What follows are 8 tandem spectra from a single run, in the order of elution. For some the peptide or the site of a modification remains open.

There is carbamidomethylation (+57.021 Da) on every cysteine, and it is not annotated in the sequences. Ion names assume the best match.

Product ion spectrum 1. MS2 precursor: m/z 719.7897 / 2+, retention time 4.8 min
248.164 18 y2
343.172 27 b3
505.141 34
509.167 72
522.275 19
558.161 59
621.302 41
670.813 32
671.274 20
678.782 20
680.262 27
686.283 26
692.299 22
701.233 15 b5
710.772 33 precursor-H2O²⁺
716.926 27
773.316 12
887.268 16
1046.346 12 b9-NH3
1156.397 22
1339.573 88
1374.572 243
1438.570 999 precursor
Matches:
1. ARDY[+79.9663]DAM[+15.9949]GSQTK | 50%
2. ARDYDAM[+15.9949]GS[+79.9663]QTK | 35%
3. ARDYDAM[+15.9949]GSQT[+79.9663]K | 5%
Observed mass: 1437.565 Da

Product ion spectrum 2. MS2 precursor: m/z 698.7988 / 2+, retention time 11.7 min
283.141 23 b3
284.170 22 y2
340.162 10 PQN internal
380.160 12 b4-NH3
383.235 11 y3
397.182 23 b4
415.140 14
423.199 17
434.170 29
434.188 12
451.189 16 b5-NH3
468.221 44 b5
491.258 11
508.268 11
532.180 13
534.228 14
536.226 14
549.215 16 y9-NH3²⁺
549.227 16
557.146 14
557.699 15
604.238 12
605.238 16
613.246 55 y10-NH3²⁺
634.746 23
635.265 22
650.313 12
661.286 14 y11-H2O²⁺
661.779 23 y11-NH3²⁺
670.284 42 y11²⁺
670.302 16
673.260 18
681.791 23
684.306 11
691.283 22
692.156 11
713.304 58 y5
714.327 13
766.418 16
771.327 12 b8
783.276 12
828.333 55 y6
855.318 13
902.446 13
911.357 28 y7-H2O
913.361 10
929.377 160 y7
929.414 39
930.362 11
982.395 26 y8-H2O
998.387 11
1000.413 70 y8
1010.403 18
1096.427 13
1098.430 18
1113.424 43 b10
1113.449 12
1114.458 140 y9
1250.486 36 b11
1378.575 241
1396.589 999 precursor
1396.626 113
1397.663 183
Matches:
1. GPQNATDSY[+79.9663]VHK | 99%
Precursor error: +0.7 ppm
Observed mass: 1395.583 Da
Residues the ladder does not order: P2-Q3

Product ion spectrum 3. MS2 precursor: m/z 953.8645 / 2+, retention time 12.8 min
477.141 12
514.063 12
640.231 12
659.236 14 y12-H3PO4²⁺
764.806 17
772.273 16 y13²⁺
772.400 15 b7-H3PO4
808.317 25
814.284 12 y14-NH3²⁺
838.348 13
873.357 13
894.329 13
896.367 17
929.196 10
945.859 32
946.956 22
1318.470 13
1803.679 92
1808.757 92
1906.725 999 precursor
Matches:
1. YVTKPNS[+79.9663]DDEDDGDEK | 60%
2. another sequence or form | 40%
Observed mass: 1905.714 Da

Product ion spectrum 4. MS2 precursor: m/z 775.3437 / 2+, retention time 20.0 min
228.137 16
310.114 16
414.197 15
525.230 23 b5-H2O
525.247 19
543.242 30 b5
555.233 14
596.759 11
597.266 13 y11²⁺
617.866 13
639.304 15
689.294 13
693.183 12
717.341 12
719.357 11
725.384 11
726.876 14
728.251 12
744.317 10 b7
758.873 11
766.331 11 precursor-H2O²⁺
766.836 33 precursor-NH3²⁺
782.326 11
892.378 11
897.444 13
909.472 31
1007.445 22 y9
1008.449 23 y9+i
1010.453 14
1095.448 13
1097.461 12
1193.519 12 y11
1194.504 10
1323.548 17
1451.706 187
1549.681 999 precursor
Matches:
1. EQVDASNCLGEAEK | 60%
2. another sequence or form | 40%
Observed mass: 1548.673 Da

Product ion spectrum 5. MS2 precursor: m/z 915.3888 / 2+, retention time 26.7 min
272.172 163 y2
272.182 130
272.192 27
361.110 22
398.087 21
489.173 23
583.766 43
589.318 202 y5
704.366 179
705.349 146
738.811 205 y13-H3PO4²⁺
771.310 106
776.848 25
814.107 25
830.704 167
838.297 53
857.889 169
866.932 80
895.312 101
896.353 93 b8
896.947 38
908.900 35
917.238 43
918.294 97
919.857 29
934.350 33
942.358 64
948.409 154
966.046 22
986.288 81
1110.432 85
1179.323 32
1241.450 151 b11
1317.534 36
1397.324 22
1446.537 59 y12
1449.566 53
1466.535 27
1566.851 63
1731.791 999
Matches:
1. LAAQESS[+79.9663]ETEDMSVPR | 30%
2. LAAQES[+79.9663]SETEDMSVPR | 30%
3. LAAQESSET[+79.9663]EDMSVPR | 25%
Observed mass: 1828.763 Da

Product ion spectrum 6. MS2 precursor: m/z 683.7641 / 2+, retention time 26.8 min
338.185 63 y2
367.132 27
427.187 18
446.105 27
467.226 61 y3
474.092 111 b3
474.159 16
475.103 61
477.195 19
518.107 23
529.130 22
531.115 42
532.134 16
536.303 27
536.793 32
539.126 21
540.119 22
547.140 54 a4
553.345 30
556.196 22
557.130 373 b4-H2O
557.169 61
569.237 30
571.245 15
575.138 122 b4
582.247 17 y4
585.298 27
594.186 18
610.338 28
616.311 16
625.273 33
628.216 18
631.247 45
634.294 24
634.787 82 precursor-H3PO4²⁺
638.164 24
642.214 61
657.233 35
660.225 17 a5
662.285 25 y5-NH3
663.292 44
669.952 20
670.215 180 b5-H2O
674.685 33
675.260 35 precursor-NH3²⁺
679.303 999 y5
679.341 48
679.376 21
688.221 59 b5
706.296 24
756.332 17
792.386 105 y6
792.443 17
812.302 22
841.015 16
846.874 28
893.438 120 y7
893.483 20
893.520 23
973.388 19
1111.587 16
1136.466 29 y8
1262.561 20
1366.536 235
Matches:
1. DDY[+79.9663]TIPDEYR | 99%
Precursor error: +0.8 ppm
Observed mass: 1365.514 Da
Residues the ladder does not order: Y9-R10

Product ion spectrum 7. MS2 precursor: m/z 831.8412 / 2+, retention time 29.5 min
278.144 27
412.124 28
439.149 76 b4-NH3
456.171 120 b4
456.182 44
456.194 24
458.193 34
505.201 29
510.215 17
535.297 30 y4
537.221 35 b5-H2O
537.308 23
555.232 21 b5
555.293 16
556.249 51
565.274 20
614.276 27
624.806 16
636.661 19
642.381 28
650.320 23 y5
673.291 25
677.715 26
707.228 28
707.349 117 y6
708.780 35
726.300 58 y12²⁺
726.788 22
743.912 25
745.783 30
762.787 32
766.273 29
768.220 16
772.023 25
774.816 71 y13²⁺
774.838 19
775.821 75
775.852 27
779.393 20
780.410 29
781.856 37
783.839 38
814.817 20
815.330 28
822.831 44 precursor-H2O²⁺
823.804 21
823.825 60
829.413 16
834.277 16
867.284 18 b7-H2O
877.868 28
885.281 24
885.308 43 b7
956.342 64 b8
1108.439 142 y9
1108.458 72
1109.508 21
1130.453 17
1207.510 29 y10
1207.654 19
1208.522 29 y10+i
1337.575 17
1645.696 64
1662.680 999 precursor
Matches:
1. NPDEVSY[+79.9663]AGDNFVR | 99%
Precursor error: -2.7 ppm
Observed mass: 1661.668 Da
Residues the ladder does not order: D3-E4, S6-Y7, N11-R14

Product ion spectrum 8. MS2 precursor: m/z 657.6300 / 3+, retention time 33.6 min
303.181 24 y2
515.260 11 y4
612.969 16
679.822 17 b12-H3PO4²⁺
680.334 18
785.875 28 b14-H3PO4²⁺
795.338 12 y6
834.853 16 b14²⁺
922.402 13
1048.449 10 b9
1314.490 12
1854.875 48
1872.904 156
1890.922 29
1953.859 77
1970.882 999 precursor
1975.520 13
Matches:
1. KPSGS[+79.9663]PDLWKLS[+79.9663]PDQR | 70%
2. KPS[+79.9663]GSPDLWKLS[+79.9663]PDQR | 20%
Observed mass: 1969.868 Da

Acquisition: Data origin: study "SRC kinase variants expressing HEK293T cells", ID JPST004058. Species: Homo sapiens. Conditions of this sample: strain: HEK293T; material: cell lysate; extract: TiO2 phosphopeptide enrichment. Proteins were digested with trypsin.